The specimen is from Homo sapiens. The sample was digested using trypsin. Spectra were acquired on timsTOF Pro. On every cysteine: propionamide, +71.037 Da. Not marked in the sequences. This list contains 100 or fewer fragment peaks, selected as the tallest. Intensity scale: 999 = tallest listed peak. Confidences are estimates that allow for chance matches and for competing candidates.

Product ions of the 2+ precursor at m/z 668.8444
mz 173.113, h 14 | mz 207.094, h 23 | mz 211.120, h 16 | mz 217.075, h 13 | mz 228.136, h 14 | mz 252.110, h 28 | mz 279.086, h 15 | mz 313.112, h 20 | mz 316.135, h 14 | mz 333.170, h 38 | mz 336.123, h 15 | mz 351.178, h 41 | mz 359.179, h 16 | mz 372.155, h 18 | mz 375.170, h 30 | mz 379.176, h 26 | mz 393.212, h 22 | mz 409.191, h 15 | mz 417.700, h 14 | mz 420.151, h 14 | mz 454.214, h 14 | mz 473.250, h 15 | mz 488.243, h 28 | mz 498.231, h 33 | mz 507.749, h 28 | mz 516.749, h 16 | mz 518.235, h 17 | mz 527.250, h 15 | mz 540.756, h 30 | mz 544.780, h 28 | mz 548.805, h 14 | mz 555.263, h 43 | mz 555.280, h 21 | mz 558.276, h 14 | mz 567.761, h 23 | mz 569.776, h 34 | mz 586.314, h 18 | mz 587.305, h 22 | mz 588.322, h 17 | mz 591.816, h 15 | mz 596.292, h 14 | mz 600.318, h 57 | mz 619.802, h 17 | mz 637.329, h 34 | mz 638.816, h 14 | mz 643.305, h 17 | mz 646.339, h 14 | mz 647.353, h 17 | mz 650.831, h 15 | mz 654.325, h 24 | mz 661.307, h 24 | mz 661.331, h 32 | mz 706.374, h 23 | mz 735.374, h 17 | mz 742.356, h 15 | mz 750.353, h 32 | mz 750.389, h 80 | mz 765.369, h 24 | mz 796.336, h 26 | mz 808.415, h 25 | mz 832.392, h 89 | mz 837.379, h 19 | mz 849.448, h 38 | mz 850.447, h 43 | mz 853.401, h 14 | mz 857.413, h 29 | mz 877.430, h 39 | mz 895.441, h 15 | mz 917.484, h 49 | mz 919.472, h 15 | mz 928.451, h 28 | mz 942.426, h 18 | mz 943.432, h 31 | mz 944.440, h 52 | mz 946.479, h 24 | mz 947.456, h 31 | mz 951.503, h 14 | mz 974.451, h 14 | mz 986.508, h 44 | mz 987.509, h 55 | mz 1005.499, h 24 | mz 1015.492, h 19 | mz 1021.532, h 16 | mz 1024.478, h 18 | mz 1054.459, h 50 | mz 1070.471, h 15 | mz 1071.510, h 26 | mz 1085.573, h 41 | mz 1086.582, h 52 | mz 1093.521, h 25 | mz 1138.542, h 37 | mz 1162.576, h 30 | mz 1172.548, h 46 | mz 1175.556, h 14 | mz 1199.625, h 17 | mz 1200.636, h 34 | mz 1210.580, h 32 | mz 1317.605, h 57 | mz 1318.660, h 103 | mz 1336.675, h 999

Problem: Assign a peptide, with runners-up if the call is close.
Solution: HNVHVMNISTGK - very high

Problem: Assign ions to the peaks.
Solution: b2 = 252.110; b3-H2O = 333.170; b3 = 351.178; b4 = 488.243; b9-H2O^2 = 507.749; b9^2 = 516.749; b10-H2O^2 = 558.276; b5 = 587.305; y11^2 = 600.318; y7 = 750.389; b7 = 832.392; y8 = 849.448; b8-NH3 = 928.451; y9 = 986.508; b9-NH3 = 1015.492; y10 = 1085.573; y10 isotope = 1086.582; b11-H2O = 1172.548; y11 = 1199.625; prec = 1336.675

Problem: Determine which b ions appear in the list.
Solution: b2, b3, b4, b5, b7 and b9.

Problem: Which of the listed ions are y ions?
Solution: y7, y8, y9, y10 and y11.

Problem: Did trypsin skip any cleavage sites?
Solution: No.